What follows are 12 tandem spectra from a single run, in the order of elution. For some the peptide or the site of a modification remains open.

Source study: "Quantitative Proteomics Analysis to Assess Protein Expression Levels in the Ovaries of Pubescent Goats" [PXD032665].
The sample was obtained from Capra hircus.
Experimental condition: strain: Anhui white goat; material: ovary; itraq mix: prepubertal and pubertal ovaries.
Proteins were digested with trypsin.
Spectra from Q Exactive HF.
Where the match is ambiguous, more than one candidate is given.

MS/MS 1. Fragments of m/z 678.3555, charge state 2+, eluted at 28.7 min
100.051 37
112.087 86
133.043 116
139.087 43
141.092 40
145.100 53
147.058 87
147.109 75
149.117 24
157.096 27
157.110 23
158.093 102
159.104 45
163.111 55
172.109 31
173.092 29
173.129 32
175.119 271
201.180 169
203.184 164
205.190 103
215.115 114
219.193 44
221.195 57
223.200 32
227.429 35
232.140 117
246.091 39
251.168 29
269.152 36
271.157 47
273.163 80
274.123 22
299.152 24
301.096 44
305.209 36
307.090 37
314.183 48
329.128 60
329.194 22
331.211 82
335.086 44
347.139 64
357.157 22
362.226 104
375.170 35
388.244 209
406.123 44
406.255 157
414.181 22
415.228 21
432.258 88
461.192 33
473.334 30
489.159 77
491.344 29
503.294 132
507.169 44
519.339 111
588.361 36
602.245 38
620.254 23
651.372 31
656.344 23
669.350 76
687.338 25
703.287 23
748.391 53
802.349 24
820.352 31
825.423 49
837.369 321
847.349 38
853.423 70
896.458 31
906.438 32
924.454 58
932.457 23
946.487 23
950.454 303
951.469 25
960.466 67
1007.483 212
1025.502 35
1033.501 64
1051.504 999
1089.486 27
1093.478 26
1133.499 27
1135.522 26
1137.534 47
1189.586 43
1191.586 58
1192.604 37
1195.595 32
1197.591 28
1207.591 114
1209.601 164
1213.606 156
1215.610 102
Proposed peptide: [iTRAQ8plex]-TLC[Propionamide]C[Carbamidomethyl]ATVGR (prob. 90%)
PTMs: an iTRAQ 8-plex tag on the N-terminus, propionamide on C3 and carbamidomethylation on C4 | Matched intensity: 38% | Cleavages seen: 7 of 8
Annotated peaks: {"y1": 175.119, "y2": 232.140, "y3": 331.211, "y4": 432.258, "y5": 503.294, "y7": 837.369, "y8": 950.454, "b1": 406.255, "b2": 519.339, "b4": 853.423, "b5": 924.454, "b6": 1025.502, "y1-18": 157.110, "y1-17": 158.093, "y2-17": 215.115, "y3-17": 314.183, "y4-17": 415.228, "y7-17": 820.352, "y8-18": 932.457, "b5-18": 906.438, "b6-18": 1007.483, "a2": 491.344, "a4": 825.423, "a5": 896.458, "p-18^2": 669.350, "internal-C[Propionamide]C[Carbamidomethyl]A": 406.123, "internal-C[Propionamide]C[Carbamidomethyl]AT": 507.169, "immonium R-17": 112.087, "immonium C(cam)": 133.043}

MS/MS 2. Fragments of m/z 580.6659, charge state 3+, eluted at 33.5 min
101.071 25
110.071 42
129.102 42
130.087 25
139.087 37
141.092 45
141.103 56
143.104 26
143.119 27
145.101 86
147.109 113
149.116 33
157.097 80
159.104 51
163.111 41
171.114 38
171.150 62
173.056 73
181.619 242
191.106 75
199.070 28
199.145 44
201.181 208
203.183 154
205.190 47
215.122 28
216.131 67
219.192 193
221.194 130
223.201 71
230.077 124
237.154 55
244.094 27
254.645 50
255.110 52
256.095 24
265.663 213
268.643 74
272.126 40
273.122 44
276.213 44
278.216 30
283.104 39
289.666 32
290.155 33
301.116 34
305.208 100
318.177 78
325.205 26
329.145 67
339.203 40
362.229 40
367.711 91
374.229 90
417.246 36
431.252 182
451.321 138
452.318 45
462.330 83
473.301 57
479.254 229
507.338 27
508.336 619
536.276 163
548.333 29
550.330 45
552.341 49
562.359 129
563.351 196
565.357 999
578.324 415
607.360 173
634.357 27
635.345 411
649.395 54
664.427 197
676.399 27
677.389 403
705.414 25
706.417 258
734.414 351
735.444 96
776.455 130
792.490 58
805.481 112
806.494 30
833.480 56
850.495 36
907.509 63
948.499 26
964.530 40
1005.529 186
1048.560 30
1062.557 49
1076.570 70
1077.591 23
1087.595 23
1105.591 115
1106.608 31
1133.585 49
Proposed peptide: not identified

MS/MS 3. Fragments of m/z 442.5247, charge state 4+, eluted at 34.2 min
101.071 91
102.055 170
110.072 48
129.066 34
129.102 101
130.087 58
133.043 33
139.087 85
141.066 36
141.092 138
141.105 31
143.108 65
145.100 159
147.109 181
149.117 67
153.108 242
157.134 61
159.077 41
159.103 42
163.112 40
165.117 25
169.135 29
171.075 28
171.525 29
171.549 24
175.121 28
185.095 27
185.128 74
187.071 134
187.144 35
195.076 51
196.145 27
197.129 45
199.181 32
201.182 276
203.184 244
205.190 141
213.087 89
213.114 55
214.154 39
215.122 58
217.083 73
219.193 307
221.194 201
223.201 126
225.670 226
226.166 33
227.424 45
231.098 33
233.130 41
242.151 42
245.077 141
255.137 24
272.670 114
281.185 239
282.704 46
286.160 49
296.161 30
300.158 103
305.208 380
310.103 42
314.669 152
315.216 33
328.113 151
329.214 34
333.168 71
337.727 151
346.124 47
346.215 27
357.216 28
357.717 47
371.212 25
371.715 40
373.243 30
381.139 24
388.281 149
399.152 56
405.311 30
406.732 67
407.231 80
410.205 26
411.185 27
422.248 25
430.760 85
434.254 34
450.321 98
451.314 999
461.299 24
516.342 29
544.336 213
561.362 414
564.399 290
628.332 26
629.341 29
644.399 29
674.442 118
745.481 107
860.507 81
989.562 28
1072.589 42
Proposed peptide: K[iTRAQ8plex]QLADETLLK[iTRAQ8plex] (prob. 85%)
PTMs: an iTRAQ 8-plex tag on K1 and an iTRAQ 8-plex tag on K10 | Matched intensity: 41% | Cleavages seen: 7 of 9
Annotated peaks: {"y1": 451.314, "y1^2": 226.166, "y2": 564.399, "y2^2": 282.704, "b2": 561.362, "b2^2": 281.185, "b3": 674.442, "b3^2": 337.727, "b4": 745.481, "b4^2": 373.243, "b5": 860.507, "b5^2": 430.760, "b6": 989.562, "b2-17": 544.336, "b2-17^2": 272.670, "b3-17^2": 329.214, "b5-17^2": 422.248, "b7-18": 1072.589, "a1": 405.311, "internal-DET-18": 328.113, "internal-DET": 346.124, "immonium Q": 101.071, "immonium E": 102.055, "tag ion": 305.208}

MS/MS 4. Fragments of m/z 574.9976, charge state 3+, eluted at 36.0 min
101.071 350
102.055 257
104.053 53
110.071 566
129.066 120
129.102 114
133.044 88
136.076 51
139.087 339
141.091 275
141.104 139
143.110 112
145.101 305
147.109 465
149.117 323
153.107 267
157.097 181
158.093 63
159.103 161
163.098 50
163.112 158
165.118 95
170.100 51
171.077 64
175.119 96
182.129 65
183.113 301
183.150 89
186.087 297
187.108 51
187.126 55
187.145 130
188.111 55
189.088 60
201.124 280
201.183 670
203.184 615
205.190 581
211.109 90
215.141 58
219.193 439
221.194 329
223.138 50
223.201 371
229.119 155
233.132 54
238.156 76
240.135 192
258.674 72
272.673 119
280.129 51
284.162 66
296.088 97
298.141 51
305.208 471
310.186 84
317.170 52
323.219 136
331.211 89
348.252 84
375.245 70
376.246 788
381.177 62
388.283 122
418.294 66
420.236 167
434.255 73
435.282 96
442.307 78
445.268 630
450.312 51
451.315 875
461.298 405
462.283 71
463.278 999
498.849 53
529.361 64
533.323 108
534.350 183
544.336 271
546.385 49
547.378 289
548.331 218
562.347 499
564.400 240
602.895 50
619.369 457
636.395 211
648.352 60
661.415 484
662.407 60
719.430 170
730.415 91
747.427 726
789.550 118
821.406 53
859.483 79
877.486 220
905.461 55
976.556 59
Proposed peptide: [iTRAQ8plex]-ASVGQVESD[Dehydrated]LK[iTRAQ8plex] (prob. 85%)
PTMs: an iTRAQ 8-plex tag on the N-terminus, dehydration on D9 and an iTRAQ 8-plex tag on K11 | Matched intensity: 41% | Cleavages seen: 9 of 10
Annotated peaks: {"y1": 451.315, "y2": 564.400, "y3": 661.415, "y3^2": 331.211, "y5": 877.486, "y6": 976.556, "b1": 376.246, "b2": 463.278, "b3": 562.347, "b4": 619.369, "b5": 747.427, "y2-18": 546.385, "y2-17": 547.378, "y5-18": 859.483, "b2-18": 445.268, "b3-18": 544.336, "a1": 348.252, "a2": 435.282, "a3": 534.350, "a5": 719.430, "immonium Q": 101.071, "immonium E": 102.055, "tag ion": 305.208}

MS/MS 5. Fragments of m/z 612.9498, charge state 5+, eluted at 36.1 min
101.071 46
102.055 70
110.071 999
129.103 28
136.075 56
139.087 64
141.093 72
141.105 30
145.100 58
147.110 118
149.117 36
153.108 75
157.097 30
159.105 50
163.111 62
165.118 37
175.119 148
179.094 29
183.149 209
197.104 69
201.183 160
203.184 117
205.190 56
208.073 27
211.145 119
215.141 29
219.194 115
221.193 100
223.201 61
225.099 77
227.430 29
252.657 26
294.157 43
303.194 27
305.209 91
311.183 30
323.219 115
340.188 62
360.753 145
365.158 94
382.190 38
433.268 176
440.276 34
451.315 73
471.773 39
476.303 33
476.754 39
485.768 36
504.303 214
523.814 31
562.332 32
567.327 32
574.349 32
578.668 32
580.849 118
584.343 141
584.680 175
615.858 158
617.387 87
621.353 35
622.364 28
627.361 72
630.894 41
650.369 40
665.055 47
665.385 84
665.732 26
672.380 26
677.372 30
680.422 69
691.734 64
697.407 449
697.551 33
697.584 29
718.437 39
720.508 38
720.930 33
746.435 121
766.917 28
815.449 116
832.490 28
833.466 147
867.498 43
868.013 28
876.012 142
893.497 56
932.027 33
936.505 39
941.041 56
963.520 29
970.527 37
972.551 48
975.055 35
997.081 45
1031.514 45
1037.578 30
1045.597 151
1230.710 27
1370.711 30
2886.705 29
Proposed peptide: [iTRAQ8plex]-QALESHPLEPGRPLPSPNDLK[iTRAQ8plex]R selected as M+1 (prob. 99%)
PTMs: an iTRAQ 8-plex tag on the N-terminus and an iTRAQ 8-plex tag on K21 | Matched intensity: 60% | Cleavages seen: 15 of 21 | Protein match: 1-phosphatidylinositol 4,5-bisphosphate phosphodiesterase (PLCB4, A0A452FUN7)
Annotated peaks: {"y1": 175.119, "y3": 720.508, "y3^2": 360.753, "y6^2": 523.814, "y7^2": 567.327, "y8": 1230.710, "y8^2": 615.858, "y10^2": 720.930, "y13^2": 876.012, "y13^3": 584.343, "y14^3": 627.361, "y15^2": 997.081, "y15^3": 665.055, "y16^2": 1045.597, "y16^3": 697.407, "b1": 433.268, "b2": 504.303, "b3": 617.387, "b4": 746.435, "b5": 833.466, "b6": 970.527, "b6^2": 485.768, "y13-17^2": 867.498, "y14-17^2": 932.027, "b5-18": 815.449, "b6-18^2": 476.754, "a4": 718.437, "internal-PL-28": 183.149, "internal-SH-28": 197.104, "internal-PL": 211.145, "internal-SH": 225.099, "internal-PGR": 311.183, "internal-PLE": 340.188, "immonium Q": 101.071, "immonium E": 102.055, "immonium H": 110.071, "y13^3 iso1": 584.680, "y15^3 iso1": 665.385}

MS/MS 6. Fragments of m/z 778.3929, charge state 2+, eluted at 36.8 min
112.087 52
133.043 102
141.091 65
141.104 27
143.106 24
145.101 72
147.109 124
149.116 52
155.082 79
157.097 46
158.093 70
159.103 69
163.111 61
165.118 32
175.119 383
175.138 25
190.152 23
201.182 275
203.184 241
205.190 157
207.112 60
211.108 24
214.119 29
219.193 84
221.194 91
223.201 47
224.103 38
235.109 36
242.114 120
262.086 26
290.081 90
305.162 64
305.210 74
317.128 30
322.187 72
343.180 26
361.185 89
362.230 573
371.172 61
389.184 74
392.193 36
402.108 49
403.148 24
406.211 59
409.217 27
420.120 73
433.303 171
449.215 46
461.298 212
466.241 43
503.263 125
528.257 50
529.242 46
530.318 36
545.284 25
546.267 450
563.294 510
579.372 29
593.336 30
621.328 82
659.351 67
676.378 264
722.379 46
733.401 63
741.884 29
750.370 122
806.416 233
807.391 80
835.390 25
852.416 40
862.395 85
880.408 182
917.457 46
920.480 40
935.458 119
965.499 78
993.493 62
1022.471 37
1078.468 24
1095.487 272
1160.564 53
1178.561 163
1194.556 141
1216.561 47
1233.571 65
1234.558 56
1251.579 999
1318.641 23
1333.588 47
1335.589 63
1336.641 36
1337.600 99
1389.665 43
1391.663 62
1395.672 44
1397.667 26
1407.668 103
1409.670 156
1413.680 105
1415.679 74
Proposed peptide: no confident match

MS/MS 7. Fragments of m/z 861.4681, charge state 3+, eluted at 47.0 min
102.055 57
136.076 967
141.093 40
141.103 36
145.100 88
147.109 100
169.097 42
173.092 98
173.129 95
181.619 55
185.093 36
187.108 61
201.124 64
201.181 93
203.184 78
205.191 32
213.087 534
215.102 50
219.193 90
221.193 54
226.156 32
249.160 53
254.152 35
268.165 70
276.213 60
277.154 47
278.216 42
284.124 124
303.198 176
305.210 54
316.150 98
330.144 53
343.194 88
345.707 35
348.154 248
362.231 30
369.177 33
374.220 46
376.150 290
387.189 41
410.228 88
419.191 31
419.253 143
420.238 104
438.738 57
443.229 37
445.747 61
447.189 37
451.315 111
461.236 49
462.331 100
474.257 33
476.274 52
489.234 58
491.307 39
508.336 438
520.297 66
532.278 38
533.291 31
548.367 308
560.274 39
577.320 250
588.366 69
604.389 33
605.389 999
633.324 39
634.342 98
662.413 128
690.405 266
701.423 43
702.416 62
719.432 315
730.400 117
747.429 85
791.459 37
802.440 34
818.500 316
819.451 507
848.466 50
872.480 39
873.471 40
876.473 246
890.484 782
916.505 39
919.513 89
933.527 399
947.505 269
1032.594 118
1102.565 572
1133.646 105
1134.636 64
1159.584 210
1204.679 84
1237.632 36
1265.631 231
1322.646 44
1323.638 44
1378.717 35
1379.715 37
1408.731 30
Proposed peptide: unknown

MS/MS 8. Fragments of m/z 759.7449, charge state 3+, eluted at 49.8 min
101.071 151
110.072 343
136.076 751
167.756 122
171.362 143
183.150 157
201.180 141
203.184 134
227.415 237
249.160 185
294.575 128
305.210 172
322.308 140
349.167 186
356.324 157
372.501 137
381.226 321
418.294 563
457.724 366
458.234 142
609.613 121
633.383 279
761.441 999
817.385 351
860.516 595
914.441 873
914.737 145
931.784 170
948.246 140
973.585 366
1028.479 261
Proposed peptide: [iTRAQ8plex]-ITNQVIYLNPPIEE[Methyl]C[Carbamidomethyl]R (prob. 35%); else [iTRAQ8plex]-ITNQVIYLNPPIE[Methyl]EC[Carbamidomethyl]R (prob. 35%); else [iTRAQ8plex]-ITNQVIYLNPPIEEC[Carbamidomethyl]R[Methyl] (prob. 15%)
Annotated peaks (top candidate): {"y6": 817.385, "y7": 914.441, "y7^2": 457.724, "y8": 1028.479, "b1": 418.294, "b3": 633.383, "b4": 761.441, "b5": 860.516, "b6": 973.585, "immonium Q": 101.071, "immonium Y": 136.076, "tag ion": 305.210}

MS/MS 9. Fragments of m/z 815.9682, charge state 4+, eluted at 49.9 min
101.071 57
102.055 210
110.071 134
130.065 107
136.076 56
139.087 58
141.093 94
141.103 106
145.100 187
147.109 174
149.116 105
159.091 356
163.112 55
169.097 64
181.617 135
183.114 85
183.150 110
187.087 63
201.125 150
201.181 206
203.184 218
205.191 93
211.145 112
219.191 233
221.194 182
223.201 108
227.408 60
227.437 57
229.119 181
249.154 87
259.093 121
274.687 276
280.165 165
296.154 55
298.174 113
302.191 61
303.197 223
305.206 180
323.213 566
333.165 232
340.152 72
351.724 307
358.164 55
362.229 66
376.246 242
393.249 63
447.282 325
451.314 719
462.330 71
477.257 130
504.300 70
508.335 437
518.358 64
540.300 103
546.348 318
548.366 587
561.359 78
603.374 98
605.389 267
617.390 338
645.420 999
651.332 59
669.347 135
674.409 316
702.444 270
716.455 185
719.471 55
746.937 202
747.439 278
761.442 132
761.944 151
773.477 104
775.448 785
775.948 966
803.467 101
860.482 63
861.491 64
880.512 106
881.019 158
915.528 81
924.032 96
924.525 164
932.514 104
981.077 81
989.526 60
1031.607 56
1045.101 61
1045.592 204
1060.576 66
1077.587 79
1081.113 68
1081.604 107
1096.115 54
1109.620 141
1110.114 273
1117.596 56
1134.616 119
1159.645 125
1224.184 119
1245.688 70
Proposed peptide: [iTRAQ8plex]-AAVAWE[Carbamidomethyl]AGK[iTRAQ8plex]PLSIEEVEVAPPK[iTRAQ8plex] (prob. 70%)
Annotated peaks: {"y1": 451.314, "y2": 548.366, "y2^2": 274.687, "y3": 645.420, "y3^2": 323.213, "y4": 716.455, "b1": 376.246, "b2": 447.282, "b3": 546.348, "b4": 617.390, "b5": 803.467, "b6": 989.526, "b7": 1060.576, "b8": 1117.596, "b9^2": 775.448, "b11^2": 880.512, "b12^2": 924.032, "b14^2": 1045.101, "b15^2": 1109.620, "b12-17^2": 915.528, "a3": 518.358, "internal-PLS-18": 280.165, "internal-PLS": 298.174, "internal-PLSIE": 540.300, "internal-AGK[iTRAQ8plex]": 561.359, "immonium E": 102.055, "immonium W": 159.091, "b9^2 iso1": 775.948, "b11^2 iso1": 881.019, "b15^2 iso1": 1110.114}

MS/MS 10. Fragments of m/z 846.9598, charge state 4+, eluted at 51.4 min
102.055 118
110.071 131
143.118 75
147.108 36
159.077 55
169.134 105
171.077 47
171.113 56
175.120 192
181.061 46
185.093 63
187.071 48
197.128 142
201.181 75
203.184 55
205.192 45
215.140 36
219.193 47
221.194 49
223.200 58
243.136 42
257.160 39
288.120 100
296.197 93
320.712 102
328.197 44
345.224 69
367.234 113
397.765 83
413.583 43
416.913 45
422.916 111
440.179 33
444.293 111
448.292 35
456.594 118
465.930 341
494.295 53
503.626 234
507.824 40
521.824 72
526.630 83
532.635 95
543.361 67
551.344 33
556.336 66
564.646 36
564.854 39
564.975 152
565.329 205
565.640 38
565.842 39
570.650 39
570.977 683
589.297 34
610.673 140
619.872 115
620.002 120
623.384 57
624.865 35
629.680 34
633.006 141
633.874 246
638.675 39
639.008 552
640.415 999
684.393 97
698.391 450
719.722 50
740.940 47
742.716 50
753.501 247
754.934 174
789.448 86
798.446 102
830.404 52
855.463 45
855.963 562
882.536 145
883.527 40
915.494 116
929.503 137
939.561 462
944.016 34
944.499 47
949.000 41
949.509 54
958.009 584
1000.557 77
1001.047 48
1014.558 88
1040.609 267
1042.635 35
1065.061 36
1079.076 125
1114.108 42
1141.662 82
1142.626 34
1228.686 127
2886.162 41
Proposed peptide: unknown

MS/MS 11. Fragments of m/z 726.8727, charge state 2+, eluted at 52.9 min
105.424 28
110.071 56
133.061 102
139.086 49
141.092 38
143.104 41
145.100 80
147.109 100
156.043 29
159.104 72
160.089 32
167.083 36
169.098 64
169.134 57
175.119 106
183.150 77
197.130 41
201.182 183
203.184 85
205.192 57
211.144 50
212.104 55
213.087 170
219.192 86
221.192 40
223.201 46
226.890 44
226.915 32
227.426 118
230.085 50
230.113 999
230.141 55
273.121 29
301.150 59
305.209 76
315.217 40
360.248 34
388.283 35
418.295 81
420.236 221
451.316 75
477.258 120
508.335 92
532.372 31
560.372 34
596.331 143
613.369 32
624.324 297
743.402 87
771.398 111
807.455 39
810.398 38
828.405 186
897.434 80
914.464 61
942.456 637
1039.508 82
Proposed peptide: [iTRAQ8plex]-DGFFGNPLAPN (prob. 99%)
PTMs: an iTRAQ 8-plex tag on the N-terminus | Matched intensity: 62% | Cleavages seen: 10 of 10 | Termini: one end was not made by the enzyme
Annotated peaks: {"y1": 133.061, "y2": 230.113, "y3": 301.150, "b1": 420.236, "b2": 477.258, "b3": 624.324, "b4": 771.398, "b5": 828.405, "b6": 942.456, "b7": 1039.508, "y2-17": 213.087, "b5-18": 810.398, "a3": 596.331, "a4": 743.402, "a6": 914.464, "internal-AP": 169.098, "internal-PL-28": 183.150, "internal-PL": 211.144, "tag ion": 305.209}

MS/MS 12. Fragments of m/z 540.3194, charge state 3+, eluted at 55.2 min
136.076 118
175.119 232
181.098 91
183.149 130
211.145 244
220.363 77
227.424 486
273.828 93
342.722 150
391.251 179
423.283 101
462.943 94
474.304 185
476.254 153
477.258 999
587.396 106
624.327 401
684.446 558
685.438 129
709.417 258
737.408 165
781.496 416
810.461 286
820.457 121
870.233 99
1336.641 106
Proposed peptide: [iTRAQ8plex]-D[Carbamidomethyl]FLTPPLLSVR (prob. 90%)
PTMs: an iTRAQ 8-plex tag on the N-terminus and carbamidomethylation on D1 | Matched intensity: 69% | Cleavages seen: 8 of 10
Annotated peaks: {"y1": 175.119, "y4": 474.304, "y5": 587.396, "y6": 684.446, "y6^2": 342.722, "y7": 781.496, "y7^2": 391.251, "b1": 477.258, "b2": 624.327, "b3": 737.408, "b4-18": 820.457, "a3": 709.417, "internal-PL-28": 183.149, "internal-PL": 211.145}